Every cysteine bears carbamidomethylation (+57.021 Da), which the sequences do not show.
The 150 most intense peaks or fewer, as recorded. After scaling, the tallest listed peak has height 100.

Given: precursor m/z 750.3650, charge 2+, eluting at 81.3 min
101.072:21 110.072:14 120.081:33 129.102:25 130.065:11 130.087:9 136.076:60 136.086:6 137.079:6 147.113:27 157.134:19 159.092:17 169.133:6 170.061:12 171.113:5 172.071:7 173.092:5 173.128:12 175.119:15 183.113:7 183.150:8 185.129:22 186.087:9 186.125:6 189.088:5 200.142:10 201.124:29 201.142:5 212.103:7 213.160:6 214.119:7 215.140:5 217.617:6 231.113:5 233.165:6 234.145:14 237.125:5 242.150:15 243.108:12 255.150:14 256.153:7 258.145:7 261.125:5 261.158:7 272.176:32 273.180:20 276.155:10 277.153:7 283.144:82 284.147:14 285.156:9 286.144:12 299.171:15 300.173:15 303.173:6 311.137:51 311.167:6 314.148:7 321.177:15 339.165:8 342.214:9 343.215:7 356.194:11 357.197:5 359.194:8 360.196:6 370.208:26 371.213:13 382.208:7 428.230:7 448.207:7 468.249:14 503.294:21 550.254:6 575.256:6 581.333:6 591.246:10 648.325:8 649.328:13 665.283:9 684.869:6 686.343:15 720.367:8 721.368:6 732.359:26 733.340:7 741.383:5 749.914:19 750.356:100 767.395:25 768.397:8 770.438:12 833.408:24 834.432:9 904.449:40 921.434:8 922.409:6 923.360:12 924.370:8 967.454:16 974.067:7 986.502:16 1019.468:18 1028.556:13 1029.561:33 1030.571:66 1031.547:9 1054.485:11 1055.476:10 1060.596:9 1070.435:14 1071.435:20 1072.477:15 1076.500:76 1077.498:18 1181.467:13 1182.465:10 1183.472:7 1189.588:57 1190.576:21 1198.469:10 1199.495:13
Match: YFLGDATNDSLQR [99%]
PTMs: none | Chemical formula: C65H98N18O23 | Calculated mass: 1498.7052 Da | Precursor error: +6.8 ppm | Intensity explained: 36% | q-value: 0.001 | Protein: Threonine--tRNA ligase, cytoplasmic (THS1, A0A1D8PMV9) | Location: 263-275 | Measured neutral mass: 1498.715 Da | Order not shown by the fragments: Y1-F2, N8-D9, S10-L11
Marked peaks:
* 750.356 = p²⁺
* 283.144 = a2
* 1076.500 = y10
* 136.076 = Y immonium
* 1189.588 = y11
* 311.137 = b2
* 904.449 = y8
* 120.081 = F immonium
* 732.359 = y6
* 833.408 = y7
* 101.072 = Q immonium
* 503.294 = y4
* 1019.468 = y9
* 1077.498 = y10+i
* 175.119 = y1
* 284.147 = a2+i
* 303.173 = y2
* 137.079 = Y immonium+i

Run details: Enzyme: trypsin. Fragmented using HCD.